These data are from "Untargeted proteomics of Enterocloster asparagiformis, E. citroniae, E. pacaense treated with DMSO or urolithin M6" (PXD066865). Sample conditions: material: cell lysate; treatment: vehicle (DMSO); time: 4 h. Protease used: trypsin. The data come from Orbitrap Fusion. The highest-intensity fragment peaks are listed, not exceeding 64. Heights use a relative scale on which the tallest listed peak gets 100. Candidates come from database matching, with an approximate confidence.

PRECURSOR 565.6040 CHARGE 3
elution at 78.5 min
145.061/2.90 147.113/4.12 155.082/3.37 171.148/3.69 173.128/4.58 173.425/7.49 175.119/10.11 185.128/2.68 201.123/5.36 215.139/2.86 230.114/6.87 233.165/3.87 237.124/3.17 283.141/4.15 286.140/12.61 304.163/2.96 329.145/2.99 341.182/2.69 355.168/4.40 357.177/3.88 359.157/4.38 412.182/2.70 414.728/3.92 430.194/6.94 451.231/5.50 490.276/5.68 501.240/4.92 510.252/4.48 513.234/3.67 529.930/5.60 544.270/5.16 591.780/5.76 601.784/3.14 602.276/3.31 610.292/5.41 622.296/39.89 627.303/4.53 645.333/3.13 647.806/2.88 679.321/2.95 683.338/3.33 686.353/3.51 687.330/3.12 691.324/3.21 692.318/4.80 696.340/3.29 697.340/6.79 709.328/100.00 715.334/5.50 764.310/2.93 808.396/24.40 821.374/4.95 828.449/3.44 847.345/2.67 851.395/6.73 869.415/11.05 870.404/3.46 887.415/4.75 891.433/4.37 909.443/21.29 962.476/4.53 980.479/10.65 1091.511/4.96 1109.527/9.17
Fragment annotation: 709.328 -> y6+, 622.296 -> y5+, 808.396 -> y7+, 909.443 -> y8+, 286.140 -> b3+, 980.479 -> y9+, 175.119 -> y1+, 1109.527 -> y10+, 430.194 -> int ATQE, 230.114 -> int TQ, 451.231 -> y3+, 715.334 -> b7+, 610.292 -> y11-H2O++, 201.123 -> int TV, 1091.511 -> y10-H2O+, 887.415 -> b9+, 173.128 -> int TV-CO, 962.476 -> y9-H2O+, 355.168 -> y6++, 359.157 -> int TQE, 891.433 -> y8-H2O+, 283.141 -> y4++, 357.177 -> b4+, 691.324 -> y6-H2O+, 687.330 -> a7+, 329.145 -> int QEA, 304.163 -> y2+, 145.061 -> a2+, 185.128 -> int IA
Sequence: GDIATQEATVSGNFER
Est. probability: 99%
PTMs: none
Molecular formula: C70H111N21O28
Theoretical neutral mass: 1693.7907 Da
Precursor mass error: -0.3 ppm
Backbone bonds with an ion: 12 of 15
Precursor neutral mass: 1693.790 Da
Order not fixed by the main ion series: G1-I3, T5-Q6